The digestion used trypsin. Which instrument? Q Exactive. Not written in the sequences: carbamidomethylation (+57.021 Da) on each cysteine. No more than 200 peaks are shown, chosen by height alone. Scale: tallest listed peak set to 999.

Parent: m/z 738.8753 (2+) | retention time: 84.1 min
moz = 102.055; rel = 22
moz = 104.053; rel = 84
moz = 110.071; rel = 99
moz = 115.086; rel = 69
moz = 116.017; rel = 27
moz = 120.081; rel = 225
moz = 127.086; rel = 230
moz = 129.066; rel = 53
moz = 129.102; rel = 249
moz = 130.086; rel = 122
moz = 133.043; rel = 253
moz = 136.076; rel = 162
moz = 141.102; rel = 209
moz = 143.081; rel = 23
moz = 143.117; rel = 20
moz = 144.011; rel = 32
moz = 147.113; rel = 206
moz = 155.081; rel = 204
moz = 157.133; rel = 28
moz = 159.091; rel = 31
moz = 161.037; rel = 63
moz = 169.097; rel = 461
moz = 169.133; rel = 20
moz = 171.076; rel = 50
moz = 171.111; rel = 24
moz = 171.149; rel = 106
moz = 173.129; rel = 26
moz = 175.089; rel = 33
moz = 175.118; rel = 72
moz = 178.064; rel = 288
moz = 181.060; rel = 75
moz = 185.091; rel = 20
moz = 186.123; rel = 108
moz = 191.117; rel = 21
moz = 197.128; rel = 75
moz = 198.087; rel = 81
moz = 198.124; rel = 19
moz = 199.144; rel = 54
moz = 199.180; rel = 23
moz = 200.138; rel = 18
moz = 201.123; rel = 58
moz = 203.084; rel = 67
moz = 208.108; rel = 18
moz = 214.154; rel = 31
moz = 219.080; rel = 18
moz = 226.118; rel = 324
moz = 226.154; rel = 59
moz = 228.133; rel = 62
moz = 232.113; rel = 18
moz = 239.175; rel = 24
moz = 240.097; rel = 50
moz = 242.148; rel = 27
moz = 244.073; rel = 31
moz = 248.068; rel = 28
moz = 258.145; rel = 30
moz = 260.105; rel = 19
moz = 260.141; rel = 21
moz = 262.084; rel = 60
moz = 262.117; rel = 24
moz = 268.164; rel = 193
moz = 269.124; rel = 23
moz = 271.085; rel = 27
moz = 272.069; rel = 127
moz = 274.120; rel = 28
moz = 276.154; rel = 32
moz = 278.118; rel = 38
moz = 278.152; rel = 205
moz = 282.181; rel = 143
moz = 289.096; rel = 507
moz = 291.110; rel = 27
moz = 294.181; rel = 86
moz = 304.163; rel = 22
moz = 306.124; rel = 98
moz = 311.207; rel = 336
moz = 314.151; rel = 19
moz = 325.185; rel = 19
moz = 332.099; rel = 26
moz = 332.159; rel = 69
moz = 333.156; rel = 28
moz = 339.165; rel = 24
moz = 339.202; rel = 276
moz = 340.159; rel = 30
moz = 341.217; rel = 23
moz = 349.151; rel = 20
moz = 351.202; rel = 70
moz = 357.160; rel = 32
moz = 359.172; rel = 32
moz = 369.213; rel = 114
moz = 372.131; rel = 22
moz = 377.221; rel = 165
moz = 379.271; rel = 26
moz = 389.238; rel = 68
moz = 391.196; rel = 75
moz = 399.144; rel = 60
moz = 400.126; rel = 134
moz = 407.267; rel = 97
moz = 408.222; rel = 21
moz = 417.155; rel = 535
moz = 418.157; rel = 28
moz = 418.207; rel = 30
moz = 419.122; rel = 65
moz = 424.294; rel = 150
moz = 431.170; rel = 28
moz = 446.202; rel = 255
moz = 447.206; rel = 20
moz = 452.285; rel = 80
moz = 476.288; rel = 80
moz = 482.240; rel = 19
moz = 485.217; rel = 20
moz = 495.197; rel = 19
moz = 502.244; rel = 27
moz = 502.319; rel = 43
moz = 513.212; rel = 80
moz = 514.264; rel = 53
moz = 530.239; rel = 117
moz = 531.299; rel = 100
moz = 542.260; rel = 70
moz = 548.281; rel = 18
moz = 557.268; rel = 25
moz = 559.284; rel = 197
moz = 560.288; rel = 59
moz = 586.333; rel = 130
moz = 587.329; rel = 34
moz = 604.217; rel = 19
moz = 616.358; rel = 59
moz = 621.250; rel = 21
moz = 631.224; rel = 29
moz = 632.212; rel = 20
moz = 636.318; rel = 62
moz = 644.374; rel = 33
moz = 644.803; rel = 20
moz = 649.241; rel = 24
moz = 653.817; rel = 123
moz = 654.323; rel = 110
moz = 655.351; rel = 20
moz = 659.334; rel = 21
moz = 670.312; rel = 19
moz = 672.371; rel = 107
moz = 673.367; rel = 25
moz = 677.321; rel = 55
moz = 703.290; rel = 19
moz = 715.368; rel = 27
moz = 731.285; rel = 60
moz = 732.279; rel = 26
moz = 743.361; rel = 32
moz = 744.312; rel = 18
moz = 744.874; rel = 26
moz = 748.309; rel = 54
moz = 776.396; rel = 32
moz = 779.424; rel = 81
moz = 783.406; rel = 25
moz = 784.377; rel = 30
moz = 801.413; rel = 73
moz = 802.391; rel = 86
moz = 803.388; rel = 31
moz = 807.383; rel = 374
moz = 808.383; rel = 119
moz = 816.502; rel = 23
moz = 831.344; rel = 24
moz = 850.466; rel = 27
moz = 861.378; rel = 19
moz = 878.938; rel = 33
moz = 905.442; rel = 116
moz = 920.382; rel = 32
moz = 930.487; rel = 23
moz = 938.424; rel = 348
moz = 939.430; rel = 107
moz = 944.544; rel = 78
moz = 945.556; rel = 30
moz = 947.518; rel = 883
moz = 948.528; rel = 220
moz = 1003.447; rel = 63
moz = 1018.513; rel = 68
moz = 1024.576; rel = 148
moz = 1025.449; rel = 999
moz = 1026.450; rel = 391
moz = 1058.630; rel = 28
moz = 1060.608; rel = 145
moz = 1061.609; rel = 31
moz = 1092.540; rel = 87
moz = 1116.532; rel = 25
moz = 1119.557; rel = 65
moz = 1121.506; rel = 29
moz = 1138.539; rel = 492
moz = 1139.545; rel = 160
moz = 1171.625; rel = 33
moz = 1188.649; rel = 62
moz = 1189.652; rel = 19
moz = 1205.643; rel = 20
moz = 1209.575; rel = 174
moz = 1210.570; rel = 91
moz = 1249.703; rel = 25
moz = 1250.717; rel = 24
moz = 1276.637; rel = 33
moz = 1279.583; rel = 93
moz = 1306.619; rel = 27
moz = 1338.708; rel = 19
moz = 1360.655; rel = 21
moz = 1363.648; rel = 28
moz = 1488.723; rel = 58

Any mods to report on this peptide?
Modifications to report: none.

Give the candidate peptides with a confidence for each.
LGPALSMGNCVVMK (confidence 0.99)

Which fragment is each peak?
{"104.05": "immonium M", "129.10": "y1-18", "130.09": "y1-17", "133.04": "immonium C(cam)", "143.12": "a2", "147.11": "y1", "171.11": "b2", "226.12": "internal-GPA", "260.14": "y2-18", "268.16": "b3", "278.15": "y2", "282.18": "internal-PAL", "311.21": "a4", "332.10": "internal-GNC", "339.20": "b4", "359.17": "internal-CVV", "369.21": "internal-PALS", "377.22": "y3", "424.29": "a5", "431.17": "internal-GNCV", "452.29": "b5", "476.29": "y4", "636.32": "y5", "653.82": "y12(2+)", "654.32": "y12(2+) 13C", "807.38": "y7", "808.38": "y7 13C", "938.42": "y8", "939.43": "y8 13C", "1025.45": "y9", "1026.45": "y9 13C", "1121.51": "y10-17", "1138.54": "y10", "1139.55": "y10 13C", "1209.58": "y11", "1210.57": "y11 13C", "1306.62": "y12", "1363.65": "y13"}